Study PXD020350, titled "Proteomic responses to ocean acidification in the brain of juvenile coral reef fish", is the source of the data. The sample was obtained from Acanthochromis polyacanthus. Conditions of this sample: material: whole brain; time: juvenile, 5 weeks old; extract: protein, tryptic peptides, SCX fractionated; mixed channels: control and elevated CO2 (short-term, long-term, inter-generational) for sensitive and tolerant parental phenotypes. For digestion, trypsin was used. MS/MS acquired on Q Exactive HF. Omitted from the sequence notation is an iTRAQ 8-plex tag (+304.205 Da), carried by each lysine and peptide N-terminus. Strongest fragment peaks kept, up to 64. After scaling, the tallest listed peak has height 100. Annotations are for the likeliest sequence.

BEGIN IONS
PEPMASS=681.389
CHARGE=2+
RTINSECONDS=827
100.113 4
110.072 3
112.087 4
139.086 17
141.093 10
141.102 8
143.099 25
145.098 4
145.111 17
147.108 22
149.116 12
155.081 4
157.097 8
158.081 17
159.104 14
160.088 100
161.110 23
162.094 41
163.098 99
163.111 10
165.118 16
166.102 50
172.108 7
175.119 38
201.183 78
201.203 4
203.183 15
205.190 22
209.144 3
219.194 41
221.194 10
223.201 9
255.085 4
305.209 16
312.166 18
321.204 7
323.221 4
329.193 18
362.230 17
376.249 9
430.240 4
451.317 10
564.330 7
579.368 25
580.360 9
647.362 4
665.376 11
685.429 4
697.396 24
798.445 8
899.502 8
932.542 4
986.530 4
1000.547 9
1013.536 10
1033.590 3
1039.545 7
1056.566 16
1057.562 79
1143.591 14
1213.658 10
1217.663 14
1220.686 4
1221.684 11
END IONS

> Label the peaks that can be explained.
imm. R-17 112.087 | y1 175.119 | y3-17 312.166 | y3 329.193 | b1 362.230 | y4 430.240 | b3 564.330 | b4-18 647.362 | b4 665.376 | y7 697.396 | y8 798.445 | y9 899.502 | b7 932.542 | y10 1000.547 | b8 1033.590

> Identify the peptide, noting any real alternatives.
GTTTPGLTPGR
Confidence: 0.99
Alternatives: nothing close

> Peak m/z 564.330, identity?
m/z 564.330 is b3: the first 3 residues (GTT), charge 1+.

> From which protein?
Cell division cycle 5-like protein (A0A3Q1GAM3), residues 438 to 448; number of other genes with the same peptide: 1.

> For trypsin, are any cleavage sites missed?
Missed cleavages: none.